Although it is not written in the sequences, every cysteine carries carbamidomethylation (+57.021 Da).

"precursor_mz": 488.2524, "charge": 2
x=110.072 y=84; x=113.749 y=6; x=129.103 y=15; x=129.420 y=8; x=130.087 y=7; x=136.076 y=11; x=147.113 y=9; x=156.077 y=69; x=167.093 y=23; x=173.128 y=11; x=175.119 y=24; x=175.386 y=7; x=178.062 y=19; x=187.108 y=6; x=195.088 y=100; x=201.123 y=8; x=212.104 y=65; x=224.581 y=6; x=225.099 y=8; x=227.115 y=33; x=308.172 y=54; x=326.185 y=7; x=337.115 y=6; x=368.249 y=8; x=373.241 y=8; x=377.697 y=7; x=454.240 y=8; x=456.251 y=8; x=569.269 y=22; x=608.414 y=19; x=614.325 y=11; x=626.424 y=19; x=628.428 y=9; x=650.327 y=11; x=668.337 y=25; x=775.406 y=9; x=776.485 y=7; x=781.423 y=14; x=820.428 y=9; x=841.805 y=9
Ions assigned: imm H (110.072) | y1 (156.077) | a2 (167.093) | b2 (195.088) | y2 (227.115) | b3 (308.172) | y3 (326.185) | y5 (454.240) | y6 (569.269) | b7 (650.327) | y7 (668.337) | y8 (781.423) | b9 (820.428)
Possible sequences:
#1 GHLVDGAVAH	0.99
PTMs: none
Chemical formula: C42H66N14O13
Precursor mass error: -3.2 ppm
Explained intensity: 58%
Bond coverage: 7 of 9
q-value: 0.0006
Protein match: Conserved protein (Rv1498A, I6XY36)
Residues: 47-56
Organism: Mycobacterium tuberculosis
Observed mass: 974.490 Da
Stretches of unproven order: G1-H2, G6-A7

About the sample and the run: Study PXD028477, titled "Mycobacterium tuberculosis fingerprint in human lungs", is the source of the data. Species listed for the study: Homo sapiens and Mycobacterium tuberculosis H37Rv. The sample: material: exhaled breath condensate; extract: total protein, trypsin digest. The protease used was trypsin. Note that the instrument was Q Exactive HF-X.